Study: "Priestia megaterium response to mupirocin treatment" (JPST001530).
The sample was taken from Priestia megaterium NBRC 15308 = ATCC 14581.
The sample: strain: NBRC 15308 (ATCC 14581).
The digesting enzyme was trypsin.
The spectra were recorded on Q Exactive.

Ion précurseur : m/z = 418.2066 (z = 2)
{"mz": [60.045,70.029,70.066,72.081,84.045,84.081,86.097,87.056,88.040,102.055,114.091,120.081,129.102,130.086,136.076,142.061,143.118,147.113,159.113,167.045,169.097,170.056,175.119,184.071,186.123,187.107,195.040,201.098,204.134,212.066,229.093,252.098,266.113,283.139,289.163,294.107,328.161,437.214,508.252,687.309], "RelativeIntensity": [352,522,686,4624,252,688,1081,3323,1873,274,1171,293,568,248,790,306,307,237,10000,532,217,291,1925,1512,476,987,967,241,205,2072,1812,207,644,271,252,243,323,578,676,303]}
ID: NNVAFDR - fairly high, 95%
PTMs: none
Formula: C35H54N12O12
Matched intensity: 42%
Source protein: Cell wall-associated protease (wprA, A0A0B6AKP5)
Position in protein: 98-104
Organism: Priestia megaterium
Observed mass: 834.399 Da
Residues whose order the peaks leave open: F5-D6
Annotation: 72.08 V immonium, 87.06 a_1, 88.04 D immonium, 120.08 F immonium, 175.12 y_1, 201.10 a_2, 212.07 b_2-NH3, 229.09 b_2, 328.16 b_3, 437.21 y_3, 508.25 y_4